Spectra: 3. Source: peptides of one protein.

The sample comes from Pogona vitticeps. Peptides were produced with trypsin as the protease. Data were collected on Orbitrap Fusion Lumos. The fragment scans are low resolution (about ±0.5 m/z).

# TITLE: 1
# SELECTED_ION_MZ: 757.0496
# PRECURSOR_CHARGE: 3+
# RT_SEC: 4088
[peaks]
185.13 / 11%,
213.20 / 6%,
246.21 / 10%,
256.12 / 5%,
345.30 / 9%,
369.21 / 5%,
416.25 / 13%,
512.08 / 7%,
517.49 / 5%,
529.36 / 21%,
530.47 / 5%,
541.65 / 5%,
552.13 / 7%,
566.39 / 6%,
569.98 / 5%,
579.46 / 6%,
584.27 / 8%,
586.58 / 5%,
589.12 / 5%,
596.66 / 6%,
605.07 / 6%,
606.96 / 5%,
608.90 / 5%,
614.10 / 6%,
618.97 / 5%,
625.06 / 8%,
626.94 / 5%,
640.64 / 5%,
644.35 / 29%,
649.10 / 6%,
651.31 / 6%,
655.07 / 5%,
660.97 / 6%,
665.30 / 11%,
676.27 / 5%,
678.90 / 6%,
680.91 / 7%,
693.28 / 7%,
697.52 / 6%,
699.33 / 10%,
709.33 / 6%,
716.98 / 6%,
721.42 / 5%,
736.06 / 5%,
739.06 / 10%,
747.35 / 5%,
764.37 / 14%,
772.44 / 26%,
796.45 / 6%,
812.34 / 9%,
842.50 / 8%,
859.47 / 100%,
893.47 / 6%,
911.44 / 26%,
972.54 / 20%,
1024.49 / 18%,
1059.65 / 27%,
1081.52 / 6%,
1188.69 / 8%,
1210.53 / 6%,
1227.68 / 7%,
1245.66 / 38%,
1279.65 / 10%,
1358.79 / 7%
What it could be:
1) VLDSDYAFIGESISQDLAVAR [0.99]
Assignments: y2 +AR = 246.21, y3 +V = 345.30, y4 +A = 416.25, y5 +L = 529.36, y6 +D = 644.35, y7 +Q = 772.44, y8 +S = 859.47, y9 +I = 972.54, y10 +S = 1059.65, y11 +E = 1188.69, y12 +G = 1245.66, y13 +I = 1358.79, b2 +VL = 213.20, b6 = 693.28, b7 +A = 764.37, b8 +F = 911.44, b9 +I = 1024.49, b10 +G = 1081.52, b11 +E = 1210.53, y8-NH3 = 842.50, y12-H2O = 1227.68, b8-H2O = 893.47, b12-H2O = 1279.65, a2 = 185.13, a6 = 665.30

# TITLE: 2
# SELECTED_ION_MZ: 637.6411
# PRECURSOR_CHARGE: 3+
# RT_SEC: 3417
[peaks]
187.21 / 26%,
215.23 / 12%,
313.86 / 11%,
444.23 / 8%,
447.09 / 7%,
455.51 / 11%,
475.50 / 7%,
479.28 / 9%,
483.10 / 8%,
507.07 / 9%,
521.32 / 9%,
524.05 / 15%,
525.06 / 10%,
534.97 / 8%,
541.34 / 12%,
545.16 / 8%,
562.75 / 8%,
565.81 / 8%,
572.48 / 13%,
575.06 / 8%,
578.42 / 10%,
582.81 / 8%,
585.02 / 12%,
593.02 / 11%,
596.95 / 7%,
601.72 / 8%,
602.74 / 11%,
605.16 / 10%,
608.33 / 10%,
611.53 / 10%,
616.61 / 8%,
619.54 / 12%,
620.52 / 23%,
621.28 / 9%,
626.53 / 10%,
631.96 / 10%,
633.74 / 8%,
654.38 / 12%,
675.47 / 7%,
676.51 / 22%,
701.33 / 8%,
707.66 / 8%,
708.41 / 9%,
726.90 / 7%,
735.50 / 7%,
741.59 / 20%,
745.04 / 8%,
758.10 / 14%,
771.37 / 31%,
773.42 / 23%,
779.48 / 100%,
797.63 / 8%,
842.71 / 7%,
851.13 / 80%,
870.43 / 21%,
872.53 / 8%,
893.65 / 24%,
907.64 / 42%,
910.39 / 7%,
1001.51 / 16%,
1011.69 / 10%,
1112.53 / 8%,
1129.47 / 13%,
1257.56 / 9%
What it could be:
1) NSKNPIQQMVYESMNK [0.99]
Assignments: y4 = 479.28, y5 +E = 608.33, y6 +Y = 771.37, y7 +V = 870.43, y8 +M = 1001.51, y9 +Q = 1129.47, y10 +Q = 1257.56, b4 = 444.23, b5 +P = 541.34, b6 +I = 654.38, b8 +QQ = 910.39, b9++ +M = 521.32, y9-NH3 = 1112.53, precursor-H2O+++ = 631.96

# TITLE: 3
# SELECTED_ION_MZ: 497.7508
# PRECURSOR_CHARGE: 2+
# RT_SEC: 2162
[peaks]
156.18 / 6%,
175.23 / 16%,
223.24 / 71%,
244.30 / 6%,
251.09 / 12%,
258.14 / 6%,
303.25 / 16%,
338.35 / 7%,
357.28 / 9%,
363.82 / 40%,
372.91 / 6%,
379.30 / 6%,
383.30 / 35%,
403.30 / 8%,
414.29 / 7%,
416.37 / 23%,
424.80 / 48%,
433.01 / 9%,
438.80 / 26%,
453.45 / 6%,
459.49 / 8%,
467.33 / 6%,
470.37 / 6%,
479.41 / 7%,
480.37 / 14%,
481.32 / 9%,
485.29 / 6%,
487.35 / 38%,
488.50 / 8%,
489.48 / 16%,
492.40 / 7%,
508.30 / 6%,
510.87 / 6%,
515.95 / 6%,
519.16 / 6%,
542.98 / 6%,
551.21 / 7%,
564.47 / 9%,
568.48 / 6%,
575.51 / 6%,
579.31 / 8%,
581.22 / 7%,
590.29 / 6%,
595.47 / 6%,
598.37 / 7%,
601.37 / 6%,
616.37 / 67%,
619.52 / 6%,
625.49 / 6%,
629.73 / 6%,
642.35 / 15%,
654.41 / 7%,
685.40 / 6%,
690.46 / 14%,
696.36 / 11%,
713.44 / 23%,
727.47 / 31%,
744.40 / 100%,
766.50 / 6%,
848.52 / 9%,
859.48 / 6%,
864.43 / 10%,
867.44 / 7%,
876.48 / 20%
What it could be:
1) SYQEAIQR [0.99]
Assignments: y1 +R = 175.23, y2 +Q = 303.25, y3 +I = 416.37, y4 +A = 487.35, y4++ = 244.30, y5 +E = 616.37, y6 +Q = 744.40, b2 +SY = 251.09, b3 +Q = 379.30, b4 +E = 508.30, b5 +A = 579.31, y4-NH3 = 470.37, y5-H2O = 598.37, a2 = 223.24, y4 isotope = 488.50

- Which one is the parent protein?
  Glutamate receptor (LOC110088229, A0A6J0V3G7).

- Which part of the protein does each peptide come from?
  NSKNPIQQMVYESMNK (296-311), SYQEAIQR (320-327), VLDSDYAFIGESISQDLAVAR (328-348).

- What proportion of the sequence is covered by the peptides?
  45 of 484 residues, which is 9%.